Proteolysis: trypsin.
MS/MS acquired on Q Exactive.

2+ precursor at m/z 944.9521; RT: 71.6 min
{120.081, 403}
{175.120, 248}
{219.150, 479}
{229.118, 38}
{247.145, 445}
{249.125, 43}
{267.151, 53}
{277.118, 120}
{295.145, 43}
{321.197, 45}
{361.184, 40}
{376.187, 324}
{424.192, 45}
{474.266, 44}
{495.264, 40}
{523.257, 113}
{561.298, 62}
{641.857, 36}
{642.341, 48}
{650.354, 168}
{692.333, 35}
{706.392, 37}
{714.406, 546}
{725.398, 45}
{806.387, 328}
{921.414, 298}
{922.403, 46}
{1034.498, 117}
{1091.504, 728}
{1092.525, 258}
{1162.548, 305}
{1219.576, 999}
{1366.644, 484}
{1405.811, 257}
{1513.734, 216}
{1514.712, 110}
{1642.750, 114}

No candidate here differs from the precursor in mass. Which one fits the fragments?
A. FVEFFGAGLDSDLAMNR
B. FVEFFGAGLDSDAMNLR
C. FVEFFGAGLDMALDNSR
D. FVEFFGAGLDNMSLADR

Selected: D, FVEFFGAGLDNMSLADR. Count of matched b and y ions: 13 for A, 13 for B, 13 for C and 17 for D.

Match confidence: almost certain
Peak assignments: 120.081 -> imm F; 175.120 -> y1; 219.150 -> a2; 229.118 -> int VE; 247.145 -> b2; 249.125 -> int EF-CO; 267.151 -> int FF-CO; 277.118 -> int EF; 295.145 -> int FF; 361.184 -> y3; 376.187 -> b3; 474.266 -> y4; 495.264 -> a4; 523.257 -> b4; 561.298 -> y5; 692.333 -> y6; 806.387 -> y7; 921.414 -> y8; 1034.498 -> y9; 1091.504 -> y10; 1162.548 -> y11; 1219.576 -> y12; 1366.644 -> y13; 1513.734 -> y14; 1642.750 -> y15